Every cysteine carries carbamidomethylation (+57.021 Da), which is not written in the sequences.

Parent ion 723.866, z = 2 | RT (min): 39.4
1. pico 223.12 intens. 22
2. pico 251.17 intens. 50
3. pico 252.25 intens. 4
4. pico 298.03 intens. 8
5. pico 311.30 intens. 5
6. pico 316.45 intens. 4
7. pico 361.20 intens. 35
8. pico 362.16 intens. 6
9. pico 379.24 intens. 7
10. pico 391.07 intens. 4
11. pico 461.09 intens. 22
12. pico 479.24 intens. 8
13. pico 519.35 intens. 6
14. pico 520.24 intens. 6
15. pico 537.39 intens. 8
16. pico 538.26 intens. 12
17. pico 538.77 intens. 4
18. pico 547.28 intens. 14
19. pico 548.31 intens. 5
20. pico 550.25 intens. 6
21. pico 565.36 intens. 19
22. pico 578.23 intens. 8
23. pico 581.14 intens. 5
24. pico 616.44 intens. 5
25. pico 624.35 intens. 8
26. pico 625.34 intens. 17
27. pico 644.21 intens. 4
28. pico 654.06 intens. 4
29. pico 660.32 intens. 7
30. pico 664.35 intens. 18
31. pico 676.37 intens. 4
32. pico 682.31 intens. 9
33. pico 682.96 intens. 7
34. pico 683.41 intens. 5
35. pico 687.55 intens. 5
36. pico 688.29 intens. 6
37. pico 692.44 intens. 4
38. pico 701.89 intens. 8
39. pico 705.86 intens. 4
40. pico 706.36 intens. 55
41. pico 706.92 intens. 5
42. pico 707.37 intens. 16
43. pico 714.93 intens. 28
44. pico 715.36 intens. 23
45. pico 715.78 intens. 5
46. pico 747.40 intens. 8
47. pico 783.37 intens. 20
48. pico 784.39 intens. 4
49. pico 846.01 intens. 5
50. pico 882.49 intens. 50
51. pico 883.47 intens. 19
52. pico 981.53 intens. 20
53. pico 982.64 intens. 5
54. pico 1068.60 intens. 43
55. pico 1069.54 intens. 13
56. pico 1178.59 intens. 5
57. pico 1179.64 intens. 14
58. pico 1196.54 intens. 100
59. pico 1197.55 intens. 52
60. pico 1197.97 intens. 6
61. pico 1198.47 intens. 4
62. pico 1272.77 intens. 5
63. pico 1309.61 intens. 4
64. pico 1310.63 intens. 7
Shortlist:
#1 HIQSVVTTNYER (high, 99%)
Modified residues: none | Molecular formula: C62H99N19O21 | Matched intensity: 64% | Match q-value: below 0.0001 | Protein match: Phospholipid/glycerol acyltransferase domain-containing protein (AB1Y20_022172, A0AB34JFK2) | Observed mass: 1445.717 Da | Residues whose order the peaks leave open: N9-E11
Marked peaks: y4 581.14, y5 682.31, y6 783.37, y7 882.49, y8 981.53, y9 1068.60, y10 1196.54, y11 1309.61, b2 251.17, b3 379.24, b5 565.36, b6 664.35, b11 1272.77, y10-18 1178.59, y10-17 1179.64, b3-18 361.20, b5-18 547.28, b7-18 747.40, a2 223.12, a5 537.39, precursor-18^2 714.93, y6+i 784.39, y7+i 883.47, y8+i 982.64, y9+i 1069.54, y10+i 1197.55

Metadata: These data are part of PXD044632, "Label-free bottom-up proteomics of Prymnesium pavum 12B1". Derived from Prymnesium parvum. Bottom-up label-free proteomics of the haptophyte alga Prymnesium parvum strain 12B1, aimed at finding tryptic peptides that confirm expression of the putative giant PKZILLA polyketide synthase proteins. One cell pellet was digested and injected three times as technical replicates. Sample details: strain: 12B1; material: lyophilized cell pellet; extract: tryptic peptides (urea/SDS lysate). The proteins underwent trypsin digestion. The measurements used Orbitrap Fusion as the mass spectrometer and CID for fragmentation. The fragment scans are low resolution (about ±0.5 m/z).